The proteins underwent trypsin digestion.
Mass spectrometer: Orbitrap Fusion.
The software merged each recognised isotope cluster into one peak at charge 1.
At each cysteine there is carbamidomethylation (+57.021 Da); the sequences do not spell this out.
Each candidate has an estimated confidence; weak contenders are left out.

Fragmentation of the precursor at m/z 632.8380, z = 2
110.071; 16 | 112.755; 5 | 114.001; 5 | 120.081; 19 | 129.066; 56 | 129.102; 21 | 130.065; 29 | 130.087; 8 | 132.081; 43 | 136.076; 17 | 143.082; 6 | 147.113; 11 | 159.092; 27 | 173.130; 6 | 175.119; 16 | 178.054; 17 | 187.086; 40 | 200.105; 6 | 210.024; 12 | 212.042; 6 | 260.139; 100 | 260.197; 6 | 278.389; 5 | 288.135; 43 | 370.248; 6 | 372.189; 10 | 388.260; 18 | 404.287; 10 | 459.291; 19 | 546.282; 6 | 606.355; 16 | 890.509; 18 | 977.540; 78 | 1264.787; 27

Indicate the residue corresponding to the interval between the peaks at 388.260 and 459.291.
The residue mass of alanine (A) is 71.037, which matches the gap of 71.031.

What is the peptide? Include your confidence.
TWSGNLFAQLK - confident

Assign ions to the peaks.
y1 147.113 | y2 260.197 | y3 388.260 | y4 459.291 | y5 606.355 | y8 890.509 | y9 977.540 | b2 288.135 | y1-H2O 129.102 | y1-NH3 130.087 | a2 260.139 | int. AQ 200.105 | int. SGNL 372.189 | immonium F 120.081 | immonium W 159.092